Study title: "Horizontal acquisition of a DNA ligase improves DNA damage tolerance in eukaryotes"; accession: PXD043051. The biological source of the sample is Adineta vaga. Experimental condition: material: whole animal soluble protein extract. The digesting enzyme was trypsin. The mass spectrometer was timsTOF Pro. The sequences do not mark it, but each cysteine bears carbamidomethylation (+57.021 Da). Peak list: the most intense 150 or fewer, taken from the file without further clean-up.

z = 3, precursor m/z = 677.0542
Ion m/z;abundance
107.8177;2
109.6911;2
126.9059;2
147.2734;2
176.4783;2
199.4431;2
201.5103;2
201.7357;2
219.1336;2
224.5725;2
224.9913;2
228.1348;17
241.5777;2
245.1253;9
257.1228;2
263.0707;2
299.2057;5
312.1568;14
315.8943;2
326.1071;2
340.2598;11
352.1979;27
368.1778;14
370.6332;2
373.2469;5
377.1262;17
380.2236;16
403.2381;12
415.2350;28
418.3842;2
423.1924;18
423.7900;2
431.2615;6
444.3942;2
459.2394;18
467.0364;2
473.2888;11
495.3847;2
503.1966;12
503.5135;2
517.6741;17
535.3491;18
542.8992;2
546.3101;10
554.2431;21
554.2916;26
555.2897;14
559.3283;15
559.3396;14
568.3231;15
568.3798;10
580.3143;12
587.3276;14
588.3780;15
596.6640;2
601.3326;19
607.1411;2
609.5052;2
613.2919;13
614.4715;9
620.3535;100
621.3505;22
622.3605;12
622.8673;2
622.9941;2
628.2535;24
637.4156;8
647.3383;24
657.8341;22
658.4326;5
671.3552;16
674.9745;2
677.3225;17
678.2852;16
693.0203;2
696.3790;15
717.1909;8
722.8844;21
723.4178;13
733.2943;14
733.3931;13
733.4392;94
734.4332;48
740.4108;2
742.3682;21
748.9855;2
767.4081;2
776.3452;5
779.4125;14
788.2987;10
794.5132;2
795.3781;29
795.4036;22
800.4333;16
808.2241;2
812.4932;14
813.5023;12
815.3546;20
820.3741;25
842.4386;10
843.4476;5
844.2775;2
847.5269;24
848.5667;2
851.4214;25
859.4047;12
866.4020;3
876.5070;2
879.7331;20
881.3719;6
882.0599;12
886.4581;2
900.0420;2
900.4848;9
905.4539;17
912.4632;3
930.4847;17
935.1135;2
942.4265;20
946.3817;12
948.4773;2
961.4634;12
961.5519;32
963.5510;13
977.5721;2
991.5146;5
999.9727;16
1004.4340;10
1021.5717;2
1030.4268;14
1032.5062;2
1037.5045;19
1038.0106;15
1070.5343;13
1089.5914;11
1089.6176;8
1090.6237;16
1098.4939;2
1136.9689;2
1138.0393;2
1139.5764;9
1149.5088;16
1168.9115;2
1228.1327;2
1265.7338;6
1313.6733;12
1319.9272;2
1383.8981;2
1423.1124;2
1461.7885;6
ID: LIILDLMQQDLLFIGQR
Chance of being right: 99%
Theoretical neutral mass: 2028.1442 Da; Precursor error: -1.7 ppm; Share of listed intensity explained: 19%; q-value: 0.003; Residues whose order the peaks leave open: L4-D5, L6-M7, D10-L11, I14-R17
Fragment ions:
340.26 → b3
473.29 → y4
503.20 → int. MQQD
568.38 → b5
620.35 → y5
722.88 → y12-NH3^2+
733.44 → y6
812.49 → b7
813.50 → b7 13C
961.55 → y8
1089.62 → y9
1461.79 → y12